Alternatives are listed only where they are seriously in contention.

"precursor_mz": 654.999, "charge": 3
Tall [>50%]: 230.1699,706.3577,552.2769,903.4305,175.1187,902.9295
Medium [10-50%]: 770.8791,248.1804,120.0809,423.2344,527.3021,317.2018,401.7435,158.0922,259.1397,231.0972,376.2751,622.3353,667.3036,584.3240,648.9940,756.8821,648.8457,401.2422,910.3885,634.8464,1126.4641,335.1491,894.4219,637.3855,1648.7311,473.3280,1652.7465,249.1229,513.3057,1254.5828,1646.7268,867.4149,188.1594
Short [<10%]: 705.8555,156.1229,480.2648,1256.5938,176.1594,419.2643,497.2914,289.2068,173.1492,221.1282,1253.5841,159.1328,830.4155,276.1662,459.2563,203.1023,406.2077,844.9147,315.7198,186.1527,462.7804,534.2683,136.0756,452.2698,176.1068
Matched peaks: {"y1 +R": 175.1187, "y2 +T": 276.1662, "y3 +F": 423.2344, "y4 +E": 552.2769, "y5 +D": 667.3036, "y7 +NE": 910.3885, "y9 +SE": 1126.4641, "b1 +(+229.16)-S": 317.2018, "b2 +Y": 480.2648, "b3++ +K(+229.16)": 419.2643, "b4++ +S": 462.7804, "b5++ +E": 527.3021, "b6++ +N": 584.3240, "b7++ +E": 648.8457, "b8++ +D": 706.3577, "b9++ +E": 770.8791, "y1-NH3": 158.0922, "y2-NH3": 259.1397, "y3-NH3": 406.2077, "y4-H2O": 534.2683, "a1": 289.2068, "a2": 452.2698, "p-H2O+++": 648.9940, "internal FT-CO": 221.1282, "internal FT": 249.1229, "Imm-F": 120.0809, "Imm-Y": 136.0756, "cleaved tag": 230.1699}
Hits:
- (+229.16)-SYK(+229.16)SENEDEFTR [confident, 99%]
Modified residues: a TMT 6/10/11-plex tag on the N-terminus and a TMT 6/10/11-plex tag on K3
Chemical formula: C79[13C]8H133N19[15N]2O30
Calculated mass: 1961.9736 Da
Explained intensity: 58%
Bonds covered: 11 of 11
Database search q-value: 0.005
Observed mass: 1961.975 Da
Residues the ladder does not order: none

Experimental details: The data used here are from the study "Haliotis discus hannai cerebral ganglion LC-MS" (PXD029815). Sample: Haliotis discus hannai. Sample conditions: run type: fraction series; material: cerebral ganglion; time of day: 00:00 (group D) and 12:00 (group L) mixed in TMT set. The enzyme used for digestion was trypsin. The spectra come from LTQ FT, and fragmentation was by HCD.